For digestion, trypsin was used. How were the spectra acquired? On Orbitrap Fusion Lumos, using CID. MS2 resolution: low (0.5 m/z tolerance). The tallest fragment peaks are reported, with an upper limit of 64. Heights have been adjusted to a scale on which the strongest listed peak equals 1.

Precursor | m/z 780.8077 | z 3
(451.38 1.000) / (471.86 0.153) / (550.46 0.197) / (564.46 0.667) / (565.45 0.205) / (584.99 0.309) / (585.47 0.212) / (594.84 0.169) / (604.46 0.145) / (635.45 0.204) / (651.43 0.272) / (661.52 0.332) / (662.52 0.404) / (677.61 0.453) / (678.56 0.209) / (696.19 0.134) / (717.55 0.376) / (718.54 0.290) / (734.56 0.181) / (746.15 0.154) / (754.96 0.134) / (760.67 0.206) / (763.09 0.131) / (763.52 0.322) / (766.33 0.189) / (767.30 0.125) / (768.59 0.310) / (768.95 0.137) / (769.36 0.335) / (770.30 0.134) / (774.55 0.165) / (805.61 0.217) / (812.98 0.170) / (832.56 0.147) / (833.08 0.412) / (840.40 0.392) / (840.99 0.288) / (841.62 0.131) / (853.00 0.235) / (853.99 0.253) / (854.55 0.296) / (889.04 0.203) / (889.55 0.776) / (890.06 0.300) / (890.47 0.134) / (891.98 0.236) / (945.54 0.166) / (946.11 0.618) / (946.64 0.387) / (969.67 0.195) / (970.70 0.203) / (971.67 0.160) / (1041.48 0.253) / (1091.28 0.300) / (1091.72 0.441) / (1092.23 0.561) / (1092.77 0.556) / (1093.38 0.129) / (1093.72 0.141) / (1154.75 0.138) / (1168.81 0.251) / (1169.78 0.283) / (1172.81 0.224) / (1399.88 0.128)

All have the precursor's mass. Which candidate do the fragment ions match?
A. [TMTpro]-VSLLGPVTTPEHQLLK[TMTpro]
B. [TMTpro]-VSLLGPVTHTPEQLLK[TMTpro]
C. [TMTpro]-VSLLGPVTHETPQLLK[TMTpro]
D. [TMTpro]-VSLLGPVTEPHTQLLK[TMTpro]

(A)
The matched b and y ions number 17 for A, 13 for B, 13 for C and 13 for D.

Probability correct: 99%
Peak identities: 451.38 is y1, 471.86 is y5 2+, 564.46 is y2, 565.45 is y2 isotope, 584.99 is y7 2+, 604.46 is b3, 635.45 is y8 2+ or b10 2+, 677.61 is y3, 678.56 is y3 isotope, 717.55 is b4, 768.59 is b12 2+, 774.55 is b5, 805.61 is y4, 832.56 is b13 2+, 889.04 is b14 2+, 945.54 is b15 2+, 970.70 is b7, 971.67 is b7 isotope, 1154.75 is b9-H2O, 1168.81 is y7, 1172.81 is b9